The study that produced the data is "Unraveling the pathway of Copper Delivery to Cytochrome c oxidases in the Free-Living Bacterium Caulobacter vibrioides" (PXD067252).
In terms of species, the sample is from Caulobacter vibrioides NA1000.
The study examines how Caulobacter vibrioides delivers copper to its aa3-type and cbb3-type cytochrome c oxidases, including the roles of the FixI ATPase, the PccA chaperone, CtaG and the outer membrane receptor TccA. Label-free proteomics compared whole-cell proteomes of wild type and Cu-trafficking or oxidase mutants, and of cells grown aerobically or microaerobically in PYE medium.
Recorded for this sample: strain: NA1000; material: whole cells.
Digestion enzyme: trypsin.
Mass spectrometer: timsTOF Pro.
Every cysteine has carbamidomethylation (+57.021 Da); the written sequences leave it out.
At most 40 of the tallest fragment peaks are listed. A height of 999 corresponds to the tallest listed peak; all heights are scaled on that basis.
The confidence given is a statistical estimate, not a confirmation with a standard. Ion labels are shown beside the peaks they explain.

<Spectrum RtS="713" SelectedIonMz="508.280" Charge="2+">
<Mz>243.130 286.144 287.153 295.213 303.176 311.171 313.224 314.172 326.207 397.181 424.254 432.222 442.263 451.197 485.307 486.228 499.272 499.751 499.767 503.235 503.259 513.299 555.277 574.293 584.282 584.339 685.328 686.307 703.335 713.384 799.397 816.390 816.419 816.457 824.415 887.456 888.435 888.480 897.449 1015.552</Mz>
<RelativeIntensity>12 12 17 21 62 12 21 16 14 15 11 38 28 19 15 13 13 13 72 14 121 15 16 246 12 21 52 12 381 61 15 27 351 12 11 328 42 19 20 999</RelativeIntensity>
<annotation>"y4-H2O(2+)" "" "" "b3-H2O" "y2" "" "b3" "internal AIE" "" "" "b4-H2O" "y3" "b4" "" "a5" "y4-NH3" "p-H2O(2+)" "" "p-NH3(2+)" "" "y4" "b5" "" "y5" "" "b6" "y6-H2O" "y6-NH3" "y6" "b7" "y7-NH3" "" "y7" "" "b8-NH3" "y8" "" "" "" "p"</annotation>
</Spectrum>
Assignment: KAIEAAEQR, 0.99
Mods: none; Chemical formula: C42H74N14O15; Calculated monoisotopic mass: 1014.5458 Da; Intensity explained: 92%; Cleavages seen: 7 of 8; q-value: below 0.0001; Protein: Uncharacterized protein (CCNA_00375, A0A0H3C6P2); Residues: 86-94; Organism: Caulobacter vibrioides